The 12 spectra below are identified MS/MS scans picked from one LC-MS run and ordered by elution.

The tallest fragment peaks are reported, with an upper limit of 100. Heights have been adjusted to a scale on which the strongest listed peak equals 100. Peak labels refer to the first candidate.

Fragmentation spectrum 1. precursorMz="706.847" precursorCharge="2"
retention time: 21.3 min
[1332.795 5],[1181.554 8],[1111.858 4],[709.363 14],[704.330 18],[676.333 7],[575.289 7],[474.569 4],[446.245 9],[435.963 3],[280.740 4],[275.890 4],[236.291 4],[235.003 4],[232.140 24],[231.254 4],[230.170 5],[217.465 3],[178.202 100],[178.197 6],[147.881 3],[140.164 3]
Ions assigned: 230.170 intact tag; 232.140 y2; 446.245 b2; 575.289 b3; 676.333 a4; 704.330 b4; 709.363 y7; 1181.554 b9
Rank 1: [TMT6plex]-TDEEPPPADGR
ID confidence: 90%
Molecular formula: C56[13C]4H94N15[15N]O23 | Theoretical neutral mass: 1411.6782 Da | Cleavages seen: 4 of 10 | Species: Mus musculus

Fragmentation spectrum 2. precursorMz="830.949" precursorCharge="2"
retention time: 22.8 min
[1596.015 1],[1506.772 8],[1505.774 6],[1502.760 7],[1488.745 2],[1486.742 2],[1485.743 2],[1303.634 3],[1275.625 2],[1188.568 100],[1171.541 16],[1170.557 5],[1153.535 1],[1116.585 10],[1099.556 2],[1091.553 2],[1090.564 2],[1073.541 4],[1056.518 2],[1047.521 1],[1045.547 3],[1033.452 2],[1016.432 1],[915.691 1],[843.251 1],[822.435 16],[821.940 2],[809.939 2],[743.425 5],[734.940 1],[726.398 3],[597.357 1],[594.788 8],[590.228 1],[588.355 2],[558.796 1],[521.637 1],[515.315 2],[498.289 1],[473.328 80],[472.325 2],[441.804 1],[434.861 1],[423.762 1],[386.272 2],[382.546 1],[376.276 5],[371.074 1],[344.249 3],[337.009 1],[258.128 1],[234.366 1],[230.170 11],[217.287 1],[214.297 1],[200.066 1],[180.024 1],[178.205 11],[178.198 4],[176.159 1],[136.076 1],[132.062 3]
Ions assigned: 230.170 intact tag; 376.276 y1; 386.272 b1; 473.328 y2; 498.289 b2-17; 515.315 b2; 588.355 y3; 594.788 b8^2; 597.357 b3-17; 726.398 b4-17; 743.425 b4; 821.940 precursor-18^2; 822.435 precursor-17^2; 1045.547 a7; 1047.521 y7; 1056.518 b7-17; 1073.541 b7; 1170.557 b8-18; 1171.541 b8-17; 1188.568 b8; 1275.625 y9
Rank 1: [TMT6plex]-REVENSEDPK[TMT6plex]
ID confidence: 99%
Molecular formula: C64[13C]8H119N17[15N]2O25 | Theoretical neutral mass: 1659.8834 Da | Cleavages seen: 7 of 9 | Species: Mus musculus

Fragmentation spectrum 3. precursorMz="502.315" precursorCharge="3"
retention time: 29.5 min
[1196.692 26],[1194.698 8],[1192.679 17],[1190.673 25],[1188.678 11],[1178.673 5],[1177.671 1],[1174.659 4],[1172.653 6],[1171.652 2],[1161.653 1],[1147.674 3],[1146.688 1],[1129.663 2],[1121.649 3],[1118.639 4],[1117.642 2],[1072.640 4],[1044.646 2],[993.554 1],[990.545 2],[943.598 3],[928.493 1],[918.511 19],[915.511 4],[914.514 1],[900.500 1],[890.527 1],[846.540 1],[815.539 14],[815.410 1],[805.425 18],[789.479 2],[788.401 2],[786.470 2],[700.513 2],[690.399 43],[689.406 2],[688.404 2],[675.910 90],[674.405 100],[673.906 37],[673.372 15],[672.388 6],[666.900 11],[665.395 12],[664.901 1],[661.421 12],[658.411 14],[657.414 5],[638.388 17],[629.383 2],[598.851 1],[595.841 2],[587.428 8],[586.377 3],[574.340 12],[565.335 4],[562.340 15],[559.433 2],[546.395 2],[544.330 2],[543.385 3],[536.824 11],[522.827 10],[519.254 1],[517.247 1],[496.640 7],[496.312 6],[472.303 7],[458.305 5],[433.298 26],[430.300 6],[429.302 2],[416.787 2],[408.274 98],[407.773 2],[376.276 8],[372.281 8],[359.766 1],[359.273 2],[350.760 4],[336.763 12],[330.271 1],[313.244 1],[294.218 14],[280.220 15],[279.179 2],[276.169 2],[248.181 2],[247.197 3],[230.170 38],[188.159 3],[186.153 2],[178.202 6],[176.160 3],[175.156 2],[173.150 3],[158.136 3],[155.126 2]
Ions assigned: 230.170 intact tag; 294.218 b1^2; 350.760 b2^2; 376.276 y1; 408.274 b3^2; 433.298 y2; 472.303 b4^2; 496.312 precursor-18^3; 496.640 precursor-17^3; 536.824 b5^2; 544.330 y3-18; 559.433 a1; 562.340 y3; 565.335 b6^2; 587.428 b1; 672.388 y4-18; 673.372 y4-17; 690.399 y4; 700.513 b2; 788.401 y5-17; 805.425 y5; 815.539 b3; 900.500 y6-18; 918.511 y6; 943.598 b4; 1044.646 a5; 1072.640 b5; 1129.663 b6
Rank 1: [TMT6plex]-K[TMT6plex]IDQEGK[TMT6plex]
ID confidence: 99%
Molecular formula: C58[13C]12H120N13[15N]3O19 | Theoretical neutral mass: 1503.9229 Da | Cleavages seen: 6 of 6 | Species: Mus musculus

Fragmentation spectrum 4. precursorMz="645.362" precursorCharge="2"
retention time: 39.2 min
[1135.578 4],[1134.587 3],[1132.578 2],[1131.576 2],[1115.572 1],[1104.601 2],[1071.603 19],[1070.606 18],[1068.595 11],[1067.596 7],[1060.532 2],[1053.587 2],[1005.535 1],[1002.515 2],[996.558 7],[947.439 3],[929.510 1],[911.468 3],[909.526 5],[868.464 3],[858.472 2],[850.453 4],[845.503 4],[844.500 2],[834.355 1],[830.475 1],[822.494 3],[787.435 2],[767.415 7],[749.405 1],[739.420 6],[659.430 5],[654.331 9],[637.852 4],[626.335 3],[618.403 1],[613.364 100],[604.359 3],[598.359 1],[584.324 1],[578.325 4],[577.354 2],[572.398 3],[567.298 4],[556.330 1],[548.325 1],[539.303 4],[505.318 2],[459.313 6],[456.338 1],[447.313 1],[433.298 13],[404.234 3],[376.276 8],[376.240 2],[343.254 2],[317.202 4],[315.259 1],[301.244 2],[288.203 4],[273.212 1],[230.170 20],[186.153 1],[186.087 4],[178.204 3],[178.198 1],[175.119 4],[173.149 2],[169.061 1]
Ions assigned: 230.170 intact tag; 317.202 b1; 376.240 a2; 376.276 y1; 404.234 b2; 459.313 y2-64; 539.303 a3; 567.298 b3; 572.398 y3-64; 613.364 precursor-64^2; 626.335 a4; 654.331 b4; 659.430 y4-64; 739.420 a5; 749.405 b5-18; 767.415 b5; 822.494 y5-64; 850.453 b6-64; 909.526 y6-64
Rank 1: [TMT6plex]-SSYSLM[Oxidation]K[TMT6plex]
ID confidence: 90%
Molecular formula: C51[13C]8H98N10[15N]2O17S | Theoretical neutral mass: 1288.7103 Da | Cleavages seen: 6 of 6 | Species: Mus musculus

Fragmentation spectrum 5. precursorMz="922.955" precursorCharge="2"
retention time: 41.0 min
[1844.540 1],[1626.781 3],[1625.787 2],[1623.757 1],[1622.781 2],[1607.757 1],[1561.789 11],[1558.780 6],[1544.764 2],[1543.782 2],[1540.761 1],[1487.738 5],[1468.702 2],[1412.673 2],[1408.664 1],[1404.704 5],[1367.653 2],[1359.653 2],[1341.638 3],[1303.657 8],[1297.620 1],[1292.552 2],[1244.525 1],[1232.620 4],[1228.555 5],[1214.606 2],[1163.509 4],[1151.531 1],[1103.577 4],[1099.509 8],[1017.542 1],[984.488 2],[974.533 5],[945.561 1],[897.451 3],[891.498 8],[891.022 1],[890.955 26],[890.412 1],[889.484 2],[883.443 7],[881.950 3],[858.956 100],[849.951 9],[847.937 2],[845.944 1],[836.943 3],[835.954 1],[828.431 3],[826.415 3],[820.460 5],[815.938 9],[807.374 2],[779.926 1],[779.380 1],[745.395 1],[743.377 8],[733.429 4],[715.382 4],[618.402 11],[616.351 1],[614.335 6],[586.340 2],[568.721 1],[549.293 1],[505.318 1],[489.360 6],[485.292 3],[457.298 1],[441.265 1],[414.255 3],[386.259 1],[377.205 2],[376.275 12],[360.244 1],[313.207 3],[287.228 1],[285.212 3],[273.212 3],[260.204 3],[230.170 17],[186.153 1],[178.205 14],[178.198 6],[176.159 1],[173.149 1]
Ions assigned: 230.170 intact tag; 376.275 y1; 377.205 b1; 414.255 b2-64; 485.292 b3-64; 489.360 y2; 549.293 b3; 614.335 b4-64; 618.402 y3; 733.429 y4; 743.377 b5-64; 779.380 a5; 807.374 b5; 820.460 y5; 890.412 b6-64; 890.955 precursor-64^2; 891.498 y6; 974.533 y7-64; 1103.577 y8-64; 1163.509 b9-64; 1232.620 y9-64; 1292.552 b10-64; 1303.657 y10-64; 1367.653 y10; 1404.704 y11-64; 1468.702 y11
Rank 1: [TMT6plex]-M[Oxidation]TAEEM[Oxidation]ASDELK[TMT6plex]
ID confidence: 90%
Molecular formula: C70[13C]8H131N15[15N]2O29S2 | Theoretical neutral mass: 1843.8949 Da | Cleavages seen: 10 of 11 | Species: Mus musculus

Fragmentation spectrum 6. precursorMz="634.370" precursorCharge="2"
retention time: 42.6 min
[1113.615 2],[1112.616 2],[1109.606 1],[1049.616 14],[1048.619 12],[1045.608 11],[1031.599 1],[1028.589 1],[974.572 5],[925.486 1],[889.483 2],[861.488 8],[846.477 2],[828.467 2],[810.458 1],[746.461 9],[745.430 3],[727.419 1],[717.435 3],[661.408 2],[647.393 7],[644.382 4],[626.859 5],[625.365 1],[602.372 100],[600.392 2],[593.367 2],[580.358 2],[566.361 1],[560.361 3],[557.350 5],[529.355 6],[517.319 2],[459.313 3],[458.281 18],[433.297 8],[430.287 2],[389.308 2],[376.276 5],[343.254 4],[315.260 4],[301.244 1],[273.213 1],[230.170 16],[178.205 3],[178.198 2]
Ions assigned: 230.170 intact tag; 315.260 a1; 343.254 b1; 376.276 y1; 430.287 a2; 458.281 b2; 459.313 y2-64; 529.355 a3; 557.350 b3; 560.361 y3-64; 602.372 precursor-64^2; 625.365 precursor-18^2; 644.382 b4; 647.393 y4-64; 717.435 a5; 727.419 b5-18; 745.430 b5; 746.461 y5-64; 810.458 y5; 828.467 b6-64; 861.488 y6-64; 925.486 y6
Rank 1: [TMT6plex]-LDVSTM[Oxidation]K[TMT6plex]
ID confidence: 99%
Molecular formula: C49[13C]8H100N10[15N]2O17S | Theoretical neutral mass: 1266.7259 Da | Cleavages seen: 6 of 6 | Species: Mus musculus

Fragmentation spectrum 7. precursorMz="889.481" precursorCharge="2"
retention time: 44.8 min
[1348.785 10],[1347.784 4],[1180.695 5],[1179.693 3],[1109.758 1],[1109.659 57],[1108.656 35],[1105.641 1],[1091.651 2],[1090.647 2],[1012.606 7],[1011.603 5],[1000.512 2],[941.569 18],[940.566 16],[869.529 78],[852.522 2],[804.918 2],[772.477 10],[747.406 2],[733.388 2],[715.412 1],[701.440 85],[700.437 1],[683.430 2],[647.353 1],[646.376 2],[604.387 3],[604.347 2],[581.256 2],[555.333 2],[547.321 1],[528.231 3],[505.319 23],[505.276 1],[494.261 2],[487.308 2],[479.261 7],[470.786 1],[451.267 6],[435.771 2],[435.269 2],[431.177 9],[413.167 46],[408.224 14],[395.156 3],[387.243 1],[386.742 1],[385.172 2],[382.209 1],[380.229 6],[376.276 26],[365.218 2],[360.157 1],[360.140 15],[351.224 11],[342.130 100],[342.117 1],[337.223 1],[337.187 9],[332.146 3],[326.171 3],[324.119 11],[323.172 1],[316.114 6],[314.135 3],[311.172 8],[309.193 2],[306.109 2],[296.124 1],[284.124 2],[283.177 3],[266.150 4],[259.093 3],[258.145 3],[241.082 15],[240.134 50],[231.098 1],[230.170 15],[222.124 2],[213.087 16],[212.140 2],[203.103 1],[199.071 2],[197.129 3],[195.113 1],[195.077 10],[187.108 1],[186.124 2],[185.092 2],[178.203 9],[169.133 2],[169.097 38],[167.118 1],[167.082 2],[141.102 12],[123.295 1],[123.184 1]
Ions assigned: 141.102 int. AP-28; 169.097 int. AP; 169.133 int. PV-28; 197.129 int. PV; 230.170 intact tag; 231.098 a2; 240.134 int. APA; 241.082 b2-18; 259.093 b2; 266.150 int. PAP; 311.172 int. APAA; 326.171 int. PVE; 332.146 a3; 337.187 int. PAAP; 342.130 b3-18; 360.140 b3; 365.218 int. PAPV; 376.276 y1; 408.224 int. PAAPA; 413.167 b4-18; 431.177 b4; 479.261 int. PAAPAA; 487.308 y2-18; 494.261 int. PAPVE; 505.276 int. PAAPAP; 505.319 y2; 528.231 b5; 581.256 b6-18; 604.387 y3; 683.430 y4-18; 701.440 y4; 772.477 y5; 869.529 y6; 940.566 y7; 941.569 y7 isotope; 1011.603 y8; 1090.647 y9-18; 1091.651 y9-18 isotope; 1108.656 y9; 1179.693 y10; 1347.784 y12
Rank 1: [Acetyl]-SETAPAAPAAPAPVEK[TMT6plex]
ID confidence: 99%
Molecular formula: C76[13C]4H129N18[15N]O26 | Theoretical neutral mass: 1776.9461 Da | Cleavages seen: 14 of 15 | Species: Mus musculus

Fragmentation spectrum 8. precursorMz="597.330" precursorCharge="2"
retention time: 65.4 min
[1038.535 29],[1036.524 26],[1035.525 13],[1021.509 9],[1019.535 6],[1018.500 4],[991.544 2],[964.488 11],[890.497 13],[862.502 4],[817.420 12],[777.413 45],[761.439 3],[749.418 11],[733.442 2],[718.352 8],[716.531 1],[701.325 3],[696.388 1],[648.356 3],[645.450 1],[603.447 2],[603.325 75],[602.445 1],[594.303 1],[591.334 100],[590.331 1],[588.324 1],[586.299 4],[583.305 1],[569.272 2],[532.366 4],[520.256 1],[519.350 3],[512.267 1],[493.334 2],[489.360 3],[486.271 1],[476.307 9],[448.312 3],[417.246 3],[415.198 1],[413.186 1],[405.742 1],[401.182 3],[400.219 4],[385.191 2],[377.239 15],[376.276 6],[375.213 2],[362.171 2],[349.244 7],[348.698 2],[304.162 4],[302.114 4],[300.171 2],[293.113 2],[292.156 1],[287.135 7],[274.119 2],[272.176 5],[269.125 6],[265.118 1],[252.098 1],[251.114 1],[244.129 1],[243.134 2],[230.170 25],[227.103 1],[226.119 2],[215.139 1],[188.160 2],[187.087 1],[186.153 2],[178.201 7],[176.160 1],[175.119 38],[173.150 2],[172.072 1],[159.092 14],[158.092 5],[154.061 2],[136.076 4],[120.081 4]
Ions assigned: 120.081 imm. F; 158.092 y1-17; 159.092 imm. W; 175.119 y1; 215.139 int. IE-28; 230.170 intact tag; 243.134 int. IE; 272.176 int. WI-28; 274.119 int. DW-28; 287.135 y2-17; 300.171 int. WI; 302.114 int. DW; 304.162 y2; 349.244 a1; 377.239 b1; 400.219 y3-17; 401.182 int. VDW; 415.198 int. DWI; 417.246 y3; 448.312 a2; 476.307 b2; 586.299 y4-17; 588.324 precursor-18^2; 591.334 b3; 603.325 y4; 701.325 y5-17; 718.352 y5; 749.418 a4; 777.413 b4; 817.420 y6; 862.502 a5; 890.497 b5; 991.544 a6; 1019.535 b6
Rank 1: [TMT6plex]-FVDWIER
ID confidence: 99%
Molecular formula: C54[13C]4H85N12[15N]O14 | Theoretical neutral mass: 1192.6443 Da | Cleavages seen: 6 of 6 | Species: Mus musculus

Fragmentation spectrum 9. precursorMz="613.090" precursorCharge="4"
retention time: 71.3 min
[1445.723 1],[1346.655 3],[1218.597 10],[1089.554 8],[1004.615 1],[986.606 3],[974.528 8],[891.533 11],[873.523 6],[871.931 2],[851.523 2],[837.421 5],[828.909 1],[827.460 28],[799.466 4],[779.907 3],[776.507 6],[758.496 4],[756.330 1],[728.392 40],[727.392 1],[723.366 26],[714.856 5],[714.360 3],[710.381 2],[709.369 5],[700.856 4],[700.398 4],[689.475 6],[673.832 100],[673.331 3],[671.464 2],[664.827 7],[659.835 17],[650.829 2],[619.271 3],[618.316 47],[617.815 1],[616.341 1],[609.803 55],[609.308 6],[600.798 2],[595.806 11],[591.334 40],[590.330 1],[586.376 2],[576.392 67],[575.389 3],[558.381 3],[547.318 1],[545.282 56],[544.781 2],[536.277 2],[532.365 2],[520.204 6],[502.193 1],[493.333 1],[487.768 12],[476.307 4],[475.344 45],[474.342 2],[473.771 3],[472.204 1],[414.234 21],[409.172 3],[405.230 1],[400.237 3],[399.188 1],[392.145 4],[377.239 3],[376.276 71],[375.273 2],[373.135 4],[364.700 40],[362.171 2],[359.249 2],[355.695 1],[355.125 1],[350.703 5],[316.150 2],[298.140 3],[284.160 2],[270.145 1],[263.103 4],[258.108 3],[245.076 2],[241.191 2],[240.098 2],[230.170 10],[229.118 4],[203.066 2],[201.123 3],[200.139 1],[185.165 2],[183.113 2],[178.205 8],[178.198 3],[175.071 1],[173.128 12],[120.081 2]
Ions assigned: 120.081 imm. F; 173.128 int. SL-28; 175.071 int. DS-28; 183.113 int. SL-18; 201.123 int. SL; 203.066 int. DS; 229.118 int. ID; 230.170 intact tag; 240.098 int. EQ-18; 245.076 int. DE; 258.108 int. EQ; 263.103 int. FD; 298.140 int. IDS-18; 316.150 int. IDS; 355.125 int. DEQ-18; 355.695 b4-18^2; 359.249 y1-17; 362.171 int. VFD; 364.700 b4^2; 373.135 int. DEQ; 376.276 y1; 377.239 b1; 392.145 int. FDE; 405.230 b5-18^2; 414.234 b5^2; 472.204 int. DEQV; 475.344 y2; 476.307 b2; 487.768 b6^2; 520.204 int. FDEQ; 536.277 b7-18^2; 545.282 b7^2; 558.381 y3-18; 576.392 y3; 591.334 b3; 600.798 b8-18^2; 609.803 b8^2; 664.827 b9-18^2; 671.464 y4-18; 673.832 b9^2; 689.475 y4; 700.398 a4; 710.381 b4-18; 714.360 b10-18^2; 714.856 b10-17^2; 723.366 b10^2; 728.392 b4; 758.496 y5-18; 776.507 y5; 779.907 b11^2; 799.466 a5; 827.460 b5; 828.909 b12-17^2; 837.421 b12^2; 871.931 b13-18^2; 873.523 y6-18; 891.533 y6; 974.528 b6; 986.606 y7-18; 1004.615 y7; 1089.554 b7; 1218.597 b8; 1346.655 b9; 1445.723 b10
Rank 1: [TMT6plex]-FVDHVFDEQVIDSLTVK[TMT6plex]
ID confidence: 99%
Molecular formula: C107[13C]8H179N23[15N]2O33 | Theoretical neutral mass: 2448.3306 Da | Cleavages seen: 16 of 16 | Species: Mus musculus

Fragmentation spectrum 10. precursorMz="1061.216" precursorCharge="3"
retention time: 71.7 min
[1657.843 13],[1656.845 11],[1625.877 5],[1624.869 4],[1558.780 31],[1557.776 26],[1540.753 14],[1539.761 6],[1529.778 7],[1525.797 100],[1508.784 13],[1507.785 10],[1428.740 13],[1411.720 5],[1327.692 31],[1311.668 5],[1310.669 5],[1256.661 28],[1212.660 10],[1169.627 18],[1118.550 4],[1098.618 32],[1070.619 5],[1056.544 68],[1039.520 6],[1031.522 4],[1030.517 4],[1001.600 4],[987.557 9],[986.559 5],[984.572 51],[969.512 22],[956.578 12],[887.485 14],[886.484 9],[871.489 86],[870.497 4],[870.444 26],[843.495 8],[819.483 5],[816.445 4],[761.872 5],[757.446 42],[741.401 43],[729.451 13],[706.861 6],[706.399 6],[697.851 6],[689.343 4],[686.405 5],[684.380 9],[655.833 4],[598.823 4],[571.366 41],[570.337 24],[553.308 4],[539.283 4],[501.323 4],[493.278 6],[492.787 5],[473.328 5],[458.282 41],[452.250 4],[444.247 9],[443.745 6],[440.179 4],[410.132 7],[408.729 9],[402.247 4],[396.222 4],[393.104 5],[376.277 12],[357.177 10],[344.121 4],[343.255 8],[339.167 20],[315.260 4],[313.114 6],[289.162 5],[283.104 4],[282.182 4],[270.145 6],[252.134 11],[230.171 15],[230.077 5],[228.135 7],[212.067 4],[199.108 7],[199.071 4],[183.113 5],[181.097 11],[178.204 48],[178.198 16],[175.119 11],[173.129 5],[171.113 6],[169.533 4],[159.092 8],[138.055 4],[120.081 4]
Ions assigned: 159.092 imm. W; 171.113 int. PT-28; 175.119 y1; 181.097 int. PT-18; 199.108 int. PT; 228.135 int. NL; 230.077 int. ND; 230.171 intact tag; 252.134 int. PTA-18; 270.145 int. PTA; 282.182 int. PAL; 289.162 y2; 315.260 a1; 343.255 b1; 344.121 int. NND; 357.177 int. PTAS; 396.222 int. NPAL; 402.247 y3; 458.282 b2; 553.308 y5-17; 570.337 y5; 571.366 b3; 655.833 y13-17^2; 684.380 y6; 729.451 a4; 741.401 y7; 757.446 b4; 843.495 a5; 870.444 y8; 871.489 b5; 956.578 a6; 969.512 y9; 984.572 b6; 1039.520 y10-17; 1056.544 y10; 1070.619 a7; 1098.618 b7; 1169.627 y11; 1212.660 b8; 1256.661 y12; 1310.669 b9-17; 1311.668 b9-17 isotope; 1327.692 b9; 1428.740 b10; 1507.785 y15-18; 1508.784 y15-17; 1525.797 y15; 1529.778 a11; 1539.761 b11-18; 1540.753 b11-17; 1557.776 b11; 1558.780 b11 isotope; 1624.869 y16; 1625.877 y16 isotope; 1656.845 b12; 1657.843 b12 isotope
Rank 1: [TMT6plex]-LDLWNLNNDTEVPTASISVEGNPALNR
ID confidence: 99%
Molecular formula: C135[13C]4H222N37[15N]O47 | Theoretical neutral mass: 3180.6254 Da | Cleavages seen: 23 of 26 | Species: Mus musculus

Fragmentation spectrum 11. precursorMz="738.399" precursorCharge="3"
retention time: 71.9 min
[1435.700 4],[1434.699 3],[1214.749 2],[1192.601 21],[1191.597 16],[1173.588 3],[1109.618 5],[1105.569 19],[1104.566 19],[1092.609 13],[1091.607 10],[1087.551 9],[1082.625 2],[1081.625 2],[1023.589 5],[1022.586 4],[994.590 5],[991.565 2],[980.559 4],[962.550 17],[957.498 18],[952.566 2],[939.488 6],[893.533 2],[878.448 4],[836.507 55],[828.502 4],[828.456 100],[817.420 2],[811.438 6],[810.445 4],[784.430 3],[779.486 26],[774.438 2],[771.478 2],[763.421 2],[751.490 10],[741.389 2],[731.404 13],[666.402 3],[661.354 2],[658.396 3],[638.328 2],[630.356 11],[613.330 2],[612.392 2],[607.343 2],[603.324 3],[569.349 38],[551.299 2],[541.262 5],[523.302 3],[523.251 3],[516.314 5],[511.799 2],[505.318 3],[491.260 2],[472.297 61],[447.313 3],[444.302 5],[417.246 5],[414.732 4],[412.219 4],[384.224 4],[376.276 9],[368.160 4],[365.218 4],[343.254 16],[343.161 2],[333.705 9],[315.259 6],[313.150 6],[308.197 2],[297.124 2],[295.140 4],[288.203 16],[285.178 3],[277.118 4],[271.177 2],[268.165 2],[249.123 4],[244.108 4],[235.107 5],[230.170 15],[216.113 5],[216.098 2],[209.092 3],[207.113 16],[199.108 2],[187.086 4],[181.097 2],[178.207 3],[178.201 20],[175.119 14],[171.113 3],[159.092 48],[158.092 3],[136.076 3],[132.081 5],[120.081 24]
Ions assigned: 120.081 imm. F; 158.092 y1-17; 159.092 imm. W; 171.113 int. LG; 175.119 y1; 181.097 int. PT-18; 199.108 int. PT; 207.113 int. SF-28; 216.098 int. TN; 216.113 int. GW-28; 230.170 intact tag; 235.107 int. SF; 244.108 int. GW; 249.123 int. FE-28; 268.165 int. PLG; 271.177 y2-17; 277.118 int. FE; 288.203 y2; 295.140 int. PTN-18; 308.197 int. PPL; 313.150 int. PTN; 315.259 a1; 343.161 int. NVE; 343.254 b1; 365.218 int. PPLG; 412.219 int. PTNV; 414.732 y7^2; 417.246 y3; 444.302 a2; 472.297 b2; 516.314 y4; 541.262 int. PTNVE; 551.299 int. PPLGW; 569.349 b3; 613.330 y5-17; 630.356 y5; 638.328 int. PPLGWS; 666.402 b4; 731.404 y6; 751.490 a5; 779.486 b5; 810.445 y7-18; 811.438 y7-17; 828.456 y7; 836.507 b6; 939.488 y8-18; 957.498 y8; 994.590 a7; 1022.586 b7; 1023.589 b7 isotope; 1081.625 a8; 1082.625 a8 isotope; 1087.551 y9-17; 1091.607 b8-18; 1092.609 b8-18 isotope; 1104.566 y9; 1105.569 y9 isotope; 1109.618 b8; 1173.588 y10-18; 1191.597 y10; 1192.601 y10 isotope; 1434.699 y12; 1435.700 y12 isotope
Rank 1: [TMT6plex]-IEPPLGWSFEPTNVELR
ID confidence: 99%
Molecular formula: C100[13C]4H158N23[15N]O29 | Theoretical neutral mass: 2212.1731 Da | Cleavages seen: 16 of 16 | Species: Mus musculus

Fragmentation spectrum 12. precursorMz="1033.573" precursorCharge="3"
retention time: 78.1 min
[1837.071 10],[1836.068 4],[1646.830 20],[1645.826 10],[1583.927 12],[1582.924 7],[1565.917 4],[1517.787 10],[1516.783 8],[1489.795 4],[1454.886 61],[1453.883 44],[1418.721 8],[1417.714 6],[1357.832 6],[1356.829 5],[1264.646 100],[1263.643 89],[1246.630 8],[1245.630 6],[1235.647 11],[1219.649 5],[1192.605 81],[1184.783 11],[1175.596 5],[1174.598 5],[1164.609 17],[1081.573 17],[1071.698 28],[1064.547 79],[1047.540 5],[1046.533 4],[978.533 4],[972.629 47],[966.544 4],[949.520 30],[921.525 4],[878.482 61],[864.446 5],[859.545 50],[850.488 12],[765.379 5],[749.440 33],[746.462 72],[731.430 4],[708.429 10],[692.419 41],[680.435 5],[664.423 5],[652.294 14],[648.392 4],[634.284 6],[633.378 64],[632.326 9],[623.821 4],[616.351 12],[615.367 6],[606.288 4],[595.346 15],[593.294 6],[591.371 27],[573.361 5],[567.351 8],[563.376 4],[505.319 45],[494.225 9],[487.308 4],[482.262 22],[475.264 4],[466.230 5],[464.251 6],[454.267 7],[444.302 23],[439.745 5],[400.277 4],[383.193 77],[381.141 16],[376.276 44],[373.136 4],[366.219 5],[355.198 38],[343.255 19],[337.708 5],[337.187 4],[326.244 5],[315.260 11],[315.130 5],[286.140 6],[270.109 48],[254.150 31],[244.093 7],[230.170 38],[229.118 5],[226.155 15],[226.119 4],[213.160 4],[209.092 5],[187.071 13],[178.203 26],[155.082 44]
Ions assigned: 155.082 int. PG; 187.071 int. GE; 213.160 int. IV; 226.119 int. APG; 229.118 int. VE; 230.170 intact tag; 244.093 int. DQ; 254.150 int. PGV; 270.109 int. PGD; 286.140 int. GVE; 315.130 int. ADQ; 315.260 a1; 326.244 int. IVL; 343.255 b1; 373.136 int. GEAD; 376.276 y1; 383.193 int. PGVE; 444.302 b2; 482.262 int. PGDIV; 487.308 y2-18; 505.319 y2; 563.376 a3; 573.361 b3-18; 591.371 b3; 595.346 int. PGDIVL; 615.367 y3-18; 616.351 y3-17; 633.378 y3; 664.423 a4; 692.419 b4; 731.430 b5-18; 746.462 y4; 749.440 b5; 850.488 a6; 859.545 y5; 878.482 b6; 921.525 a7; 949.520 b7; 972.629 y6; 1046.533 b8-18; 1064.547 b8; 1071.698 y7; 1164.609 a9; 1174.598 b9-18; 1175.596 b9-18 isotope; 1184.783 y8; 1192.605 b9; 1235.647 a10; 1245.630 b10-18; 1246.630 b10-18 isotope; 1263.643 b10; 1264.646 b10 isotope; 1356.829 y10; 1357.832 y10 isotope; 1417.714 b12; 1418.721 b12 isotope; 1453.883 y11; 1454.886 y11 isotope; 1516.783 b13; 1517.787 b13 isotope; 1582.924 y12; 1583.927 y12 isotope; 1645.826 b14; 1646.830 b14 isotope; 1836.068 y15
Rank 1: [TMT6plex]-ITFTGEADQAPGVEPGDIVLLLQEK[TMT6plex]
ID confidence: 99%
Molecular formula: C134[13C]8H230N30[15N]2O44 | Theoretical neutral mass: 3097.6953 Da | Cleavages seen: 22 of 24 | Species: Mus musculus

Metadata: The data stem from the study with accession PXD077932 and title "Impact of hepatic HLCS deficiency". The biological source of the sample is Mus musculus. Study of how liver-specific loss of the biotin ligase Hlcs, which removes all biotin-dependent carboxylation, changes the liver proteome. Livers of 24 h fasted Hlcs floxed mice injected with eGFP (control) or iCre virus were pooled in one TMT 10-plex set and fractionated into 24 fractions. Sample conditions: run type: fraction series; material: liver; genotype: Hlcs floxed; time: 24 h fasted; tmt mix: eGFP-injected control and iCre-injected Hlcs liver knockout; fraction: 6. Enzymatic digestion was performed using trypsin. How were the spectra acquired? On Orbitrap Fusion Lumos, using HCD.